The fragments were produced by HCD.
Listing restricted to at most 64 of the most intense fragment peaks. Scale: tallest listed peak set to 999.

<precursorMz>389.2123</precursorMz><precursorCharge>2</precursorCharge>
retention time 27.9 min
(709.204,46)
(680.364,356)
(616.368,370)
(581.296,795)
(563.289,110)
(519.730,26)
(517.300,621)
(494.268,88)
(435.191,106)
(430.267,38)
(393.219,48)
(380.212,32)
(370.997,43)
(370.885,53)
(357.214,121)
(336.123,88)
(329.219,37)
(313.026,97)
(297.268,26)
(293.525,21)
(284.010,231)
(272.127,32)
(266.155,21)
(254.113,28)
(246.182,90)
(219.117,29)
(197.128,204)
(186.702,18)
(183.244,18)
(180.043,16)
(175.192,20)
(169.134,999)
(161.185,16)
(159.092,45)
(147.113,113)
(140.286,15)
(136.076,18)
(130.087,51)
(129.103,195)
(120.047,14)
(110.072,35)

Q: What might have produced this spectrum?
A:
1. PVSTM[Oxidation]VK | confident, 99%

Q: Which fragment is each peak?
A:
  169.13 a2
  581.30 y5
  517.30 y5-CH4SO
  616.37 y6-CH4SO
  680.36 y6
  197.13 b2
  129.10 y1-H2O
  357.21 precursor-CH4SO++
  147.11 y1
  563.29 y5-H2O
  435.19 int. VSTM[Oxidation]
  246.18 y2
  494.27 y4
  336.12 int. STM[Oxidation]
  130.09 y1-NH3
  393.22 y3
  430.27 y4-CH4SO
  329.22 y3-CH4SO
  380.21 precursor-H2O++

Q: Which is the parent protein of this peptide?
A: L-lactate dehydrogenase C chain (LDHC, P07864), residues 272 to 278; the same sequence is also encoded elsewhere (other genes: 1).

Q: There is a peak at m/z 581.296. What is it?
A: The annotation at m/z 581.296 is y5, which stands for the last 5 residues (STMVK), charge 1+.

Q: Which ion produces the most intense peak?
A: The signal at m/z 169.134 corresponds to a2, namely the first 2 residues (PV), charge 1+, minus CO.